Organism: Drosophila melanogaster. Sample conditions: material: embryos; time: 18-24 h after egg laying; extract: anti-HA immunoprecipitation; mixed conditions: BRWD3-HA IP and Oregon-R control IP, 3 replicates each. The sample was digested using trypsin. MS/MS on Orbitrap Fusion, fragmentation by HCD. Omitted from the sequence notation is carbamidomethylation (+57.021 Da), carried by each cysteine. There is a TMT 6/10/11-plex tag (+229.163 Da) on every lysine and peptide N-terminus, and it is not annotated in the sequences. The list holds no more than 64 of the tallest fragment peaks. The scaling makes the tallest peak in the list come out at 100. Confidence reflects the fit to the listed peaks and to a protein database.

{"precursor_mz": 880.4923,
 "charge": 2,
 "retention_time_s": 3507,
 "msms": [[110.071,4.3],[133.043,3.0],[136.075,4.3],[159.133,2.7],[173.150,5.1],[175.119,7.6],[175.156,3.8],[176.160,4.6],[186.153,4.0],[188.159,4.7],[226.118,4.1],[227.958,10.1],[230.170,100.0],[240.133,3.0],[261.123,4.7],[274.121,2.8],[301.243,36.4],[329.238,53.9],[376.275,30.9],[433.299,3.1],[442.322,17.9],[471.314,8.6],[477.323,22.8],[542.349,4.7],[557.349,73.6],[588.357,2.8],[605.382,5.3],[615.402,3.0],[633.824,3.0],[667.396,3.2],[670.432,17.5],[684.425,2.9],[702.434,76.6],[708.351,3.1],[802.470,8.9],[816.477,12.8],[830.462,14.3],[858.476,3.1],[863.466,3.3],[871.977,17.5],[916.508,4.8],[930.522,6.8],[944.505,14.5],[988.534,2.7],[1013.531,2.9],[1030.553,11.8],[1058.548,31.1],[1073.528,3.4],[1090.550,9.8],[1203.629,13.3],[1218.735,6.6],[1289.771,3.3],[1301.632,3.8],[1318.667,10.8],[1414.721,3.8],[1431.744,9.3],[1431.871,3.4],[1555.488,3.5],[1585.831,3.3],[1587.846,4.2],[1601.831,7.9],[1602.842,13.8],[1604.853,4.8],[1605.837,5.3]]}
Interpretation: VIDLCNNPQTK
Confidence: 0.99
Molecular formula: C70[13C]8H132N18[15N]2O23S
Explained intensity: 80%
Bond coverage: 10 of 10
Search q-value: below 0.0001
Source protein: UDP-glucose:glycoprotein glucosyltransferase (Uggt, Q09332)
Protein positions: 1473-1483
Annotation: 133.043 imm(C(cam)) | 226.118 internal PQ | 230.170 intact tag | 274.121 internal LC | 301.243 a(1) | 329.238 b(1) | 376.275 y(1) | 442.322 b(2) | 477.323 y(2) | 557.349 b(3) | 588.357 y(3)-17 | 605.382 y(3) | 670.432 b(4) | 684.425 y(4)-18 | 702.434 y(4) | 802.470 a(5) | 816.477 y(5) | 830.462 b(5) | 871.977 precursor-17^2+ | 916.508 a(6) | 930.522 y(6) | 944.505 b(6) | 1030.553 a(7) | 1058.548 b(7) | 1073.528 y(7)-17 | 1090.550 y(7) | 1203.629 y(8) | 1301.632 y(9)-17 | 1318.667 y(9) | 1414.721 y(10)-17 | 1431.744 y(10)